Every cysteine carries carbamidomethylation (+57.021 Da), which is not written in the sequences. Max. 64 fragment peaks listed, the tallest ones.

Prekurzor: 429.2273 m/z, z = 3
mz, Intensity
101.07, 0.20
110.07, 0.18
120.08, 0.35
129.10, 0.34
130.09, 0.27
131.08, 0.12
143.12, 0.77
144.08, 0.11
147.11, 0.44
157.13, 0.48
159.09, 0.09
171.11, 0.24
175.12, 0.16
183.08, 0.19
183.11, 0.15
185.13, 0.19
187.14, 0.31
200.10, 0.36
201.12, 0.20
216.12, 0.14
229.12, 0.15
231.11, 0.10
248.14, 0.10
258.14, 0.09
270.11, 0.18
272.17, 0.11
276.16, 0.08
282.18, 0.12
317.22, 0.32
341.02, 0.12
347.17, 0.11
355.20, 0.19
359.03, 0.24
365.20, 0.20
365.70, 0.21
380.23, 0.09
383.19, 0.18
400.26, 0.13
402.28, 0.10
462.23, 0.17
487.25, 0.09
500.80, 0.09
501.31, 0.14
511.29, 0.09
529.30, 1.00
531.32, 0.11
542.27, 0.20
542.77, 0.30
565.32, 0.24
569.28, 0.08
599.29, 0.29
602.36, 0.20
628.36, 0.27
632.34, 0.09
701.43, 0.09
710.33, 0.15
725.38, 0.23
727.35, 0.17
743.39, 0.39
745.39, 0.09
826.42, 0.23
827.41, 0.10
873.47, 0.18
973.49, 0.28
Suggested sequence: LAQFVQHWEK
Estimated probability: 99%
Competing matches: nothing close
Chemical formula: C61H88N16O15
Theoretical neutral mass: 1284.6615 Da
Error: -1.1 ppm
Explained intensity: 35%
Bonds covered: 8 of 9
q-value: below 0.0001
Source protein: Spectrin alpha chain, erythrocytic 1 (Spta1, P08032)
Protein positions: 1792-1801
Protein's organism: Mus musculus
Measured neutral mass: 1284.660 Da
Peak annotations:
a2 157.13
y1 147.11
imm(F) 120.08
y1-H2O 129.10
y8-NH3^2 542.77
y4 599.29
y7 973.49
y1-NH3 130.09
y6 826.42
y8-H2O^2 542.27
imm(Q) 101.07
b2 185.13
imm(H) 110.07
y5 727.35
y3 462.23
y5-NH3 710.33
int AQF 347.17
y7^2 487.25
y2-H2O 258.14
imm(W) 159.09
y2 276.16

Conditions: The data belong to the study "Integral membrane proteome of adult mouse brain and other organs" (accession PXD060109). Origin (species): Mus musculus. The sample: genotype: wild type; material: heart; extract: integral membrane fraction (carbonate-extracted); time: adult. Proteolysis: trypsin.